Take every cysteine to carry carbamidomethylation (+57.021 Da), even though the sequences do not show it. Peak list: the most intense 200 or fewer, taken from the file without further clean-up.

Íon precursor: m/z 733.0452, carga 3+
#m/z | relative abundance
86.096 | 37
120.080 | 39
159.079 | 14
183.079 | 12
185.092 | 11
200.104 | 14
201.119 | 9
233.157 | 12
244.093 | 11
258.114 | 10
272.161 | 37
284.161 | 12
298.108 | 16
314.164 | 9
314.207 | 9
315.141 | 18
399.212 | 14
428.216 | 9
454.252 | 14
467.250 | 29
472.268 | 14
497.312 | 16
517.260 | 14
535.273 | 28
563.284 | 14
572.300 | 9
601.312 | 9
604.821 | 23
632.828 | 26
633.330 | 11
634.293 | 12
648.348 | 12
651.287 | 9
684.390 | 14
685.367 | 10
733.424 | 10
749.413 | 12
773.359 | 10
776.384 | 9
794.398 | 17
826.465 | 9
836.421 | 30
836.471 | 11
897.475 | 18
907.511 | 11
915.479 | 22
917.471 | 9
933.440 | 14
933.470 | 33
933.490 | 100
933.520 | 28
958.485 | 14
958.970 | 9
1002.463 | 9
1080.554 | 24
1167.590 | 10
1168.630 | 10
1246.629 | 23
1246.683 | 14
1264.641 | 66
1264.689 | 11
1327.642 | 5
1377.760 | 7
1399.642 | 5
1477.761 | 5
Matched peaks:
535.273 → y4
648.348 → y5
836.421 → y7
933.470 → y8
467.250 → y8++
1080.554 → y9
1167.590 → y10
632.828 → y11++
776.384 → y14++
159.079 → b2
272.161 → b3
472.268 → b5
933.490 → b10
1264.641 → b13
517.260 → y4-H2O
915.479 → b10-H2O
1246.629 → b13-H2O
185.092 → int PS
314.207 → int LVT
86.096 → L/I immonium
120.080 → F immonium
633.330 → y11++ isotope
Best candidate: SALVTSSSSLPSFPSTLSWSR
How sure: almost certain
PTMs: none; Molecular formula: C97H153N25O33; Precursor error: +3.4 ppm; Explained intensity: 54%; Cleavages seen: 11 of 20; From protein: ARF GTPase-activating protein GIT2 (GIT2, Q14161); Species: Homo sapiens; Precursor neutral mass: 2196.114 Da; Order taken from the database: S1-A2, V4-T5, S8-L10, S15-T16, S18-R21

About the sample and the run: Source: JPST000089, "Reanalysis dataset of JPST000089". Species of origin: Homo sapiens. Protein cleavage by trypsin. The mass spectrometer was TripleTOF 5600.